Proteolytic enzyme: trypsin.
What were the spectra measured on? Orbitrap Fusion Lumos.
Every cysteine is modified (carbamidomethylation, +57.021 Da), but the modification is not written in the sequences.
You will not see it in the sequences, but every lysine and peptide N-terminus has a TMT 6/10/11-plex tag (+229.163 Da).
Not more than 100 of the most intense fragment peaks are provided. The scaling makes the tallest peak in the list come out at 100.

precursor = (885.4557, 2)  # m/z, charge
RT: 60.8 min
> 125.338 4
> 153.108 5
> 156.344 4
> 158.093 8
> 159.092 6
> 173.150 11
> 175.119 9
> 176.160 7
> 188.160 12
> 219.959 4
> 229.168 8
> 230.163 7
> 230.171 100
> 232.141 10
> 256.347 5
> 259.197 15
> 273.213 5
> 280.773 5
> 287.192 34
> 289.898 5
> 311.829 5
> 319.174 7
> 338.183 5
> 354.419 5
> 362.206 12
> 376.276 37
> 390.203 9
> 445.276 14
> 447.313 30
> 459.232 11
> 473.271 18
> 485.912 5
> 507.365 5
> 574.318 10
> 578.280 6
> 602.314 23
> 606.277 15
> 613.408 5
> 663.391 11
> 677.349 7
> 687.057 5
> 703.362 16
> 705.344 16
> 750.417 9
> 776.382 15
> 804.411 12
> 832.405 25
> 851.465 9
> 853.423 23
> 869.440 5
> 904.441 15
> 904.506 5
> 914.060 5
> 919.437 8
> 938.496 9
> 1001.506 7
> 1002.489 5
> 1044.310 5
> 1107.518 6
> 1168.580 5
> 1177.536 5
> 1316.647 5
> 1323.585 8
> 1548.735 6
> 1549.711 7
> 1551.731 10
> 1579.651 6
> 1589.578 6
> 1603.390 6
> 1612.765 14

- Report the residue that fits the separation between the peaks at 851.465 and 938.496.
  A difference of 87.031 is observed; it matches serine (S), residue mass 87.032.

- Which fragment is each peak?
  y1: 376.276
y2: 447.313
y4: 663.391
y5: 750.417
y6: 851.465
y7: 938.496
y9: 1168.580
b1: 287.192
b2: 473.271
b3: 602.314
b4: 703.362
b5: 832.405
b6: 919.437
b8: 1107.518
b10: 1323.585
a1: 259.197
a2: 445.276
a3: 574.318
a5: 804.411
immonium W: 159.092
intact tag: 230.171

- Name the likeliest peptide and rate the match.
  GWETESTSSEAK
Estimated probability: 0.99
Further peaks fit a co-eluting peptide: CSEVAQLTEGM[Oxidation]SGR [z=2] - y1 175.119, y2 232.141, y3 319.174, b3 606.277, b4 705.344, b5 776.382, b6 904.441